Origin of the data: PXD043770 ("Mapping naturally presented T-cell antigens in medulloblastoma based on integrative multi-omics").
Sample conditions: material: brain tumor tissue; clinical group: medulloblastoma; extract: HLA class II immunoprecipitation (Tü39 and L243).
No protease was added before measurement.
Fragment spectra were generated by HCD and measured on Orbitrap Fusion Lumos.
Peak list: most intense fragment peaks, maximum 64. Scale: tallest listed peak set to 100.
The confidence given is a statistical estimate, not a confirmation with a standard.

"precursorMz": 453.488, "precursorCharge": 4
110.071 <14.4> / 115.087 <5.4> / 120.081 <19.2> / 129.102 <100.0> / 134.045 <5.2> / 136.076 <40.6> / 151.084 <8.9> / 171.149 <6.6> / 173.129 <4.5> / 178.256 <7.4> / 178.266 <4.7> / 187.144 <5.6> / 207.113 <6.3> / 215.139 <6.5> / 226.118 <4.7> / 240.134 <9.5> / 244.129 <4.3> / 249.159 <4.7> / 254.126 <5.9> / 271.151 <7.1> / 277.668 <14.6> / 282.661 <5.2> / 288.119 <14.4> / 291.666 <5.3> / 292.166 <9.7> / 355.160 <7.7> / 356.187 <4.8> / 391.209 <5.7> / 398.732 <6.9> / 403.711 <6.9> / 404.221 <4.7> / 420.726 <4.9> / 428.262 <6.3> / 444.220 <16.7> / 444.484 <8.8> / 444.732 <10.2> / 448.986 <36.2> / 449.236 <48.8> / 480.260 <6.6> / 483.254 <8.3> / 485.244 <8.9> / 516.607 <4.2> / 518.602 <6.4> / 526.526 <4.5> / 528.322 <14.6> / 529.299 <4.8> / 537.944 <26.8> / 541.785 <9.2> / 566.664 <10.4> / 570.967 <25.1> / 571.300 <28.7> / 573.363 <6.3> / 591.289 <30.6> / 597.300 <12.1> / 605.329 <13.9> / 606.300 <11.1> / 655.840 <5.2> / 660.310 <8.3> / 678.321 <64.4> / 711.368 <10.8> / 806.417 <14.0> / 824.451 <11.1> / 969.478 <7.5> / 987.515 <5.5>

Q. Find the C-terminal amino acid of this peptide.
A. The residue is aspartate (D).

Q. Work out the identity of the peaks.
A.
m/z 134.045: y1 +D
m/z 288.119: y3 +PG
m/z 444.220: y4 +R
m/z 591.289: y5 +F
m/z 678.321: y6 +S
m/z 806.417: y7 +K
m/z 403.711: y7 2+
m/z 969.478: y8 +Y
m/z 485.244: y8 2+
m/z 541.785: y9 2+ +I
m/z 606.300: y10 2+ +E
m/z 655.840: y11 2+ +V
m/z 480.260: y12 3+ +K
m/z 518.602: y13 3+ +D
m/z 660.310: y6-H2O
m/z 597.300: y10-H2O 2+
m/z 240.134: b2-H2O
m/z 355.160: b3-H2O
m/z 483.254: b4-H2O
m/z 291.666: b5-H2O 2+
m/z 711.368: b6-H2O
m/z 356.187: b6-H2O 2+
m/z 824.451: b7-H2O
m/z 987.515: b8-H2O
m/z 448.986: precursor-H2O 4+
m/z 449.236: precursor-NH3 4+
m/z 244.129: int KD
m/z 292.166: int YK
m/z 391.209: int SFR
m/z 120.081: imm(F)
m/z 136.076: imm(Y)

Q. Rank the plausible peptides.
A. EKDKVEIYKSFRPGD [99%]

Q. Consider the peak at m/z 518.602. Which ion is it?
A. The ion y13 3+ gives the peak at m/z 518.602; it corresponds to the last 13 residues (DKVEIYKSFRPGD), charge 3+.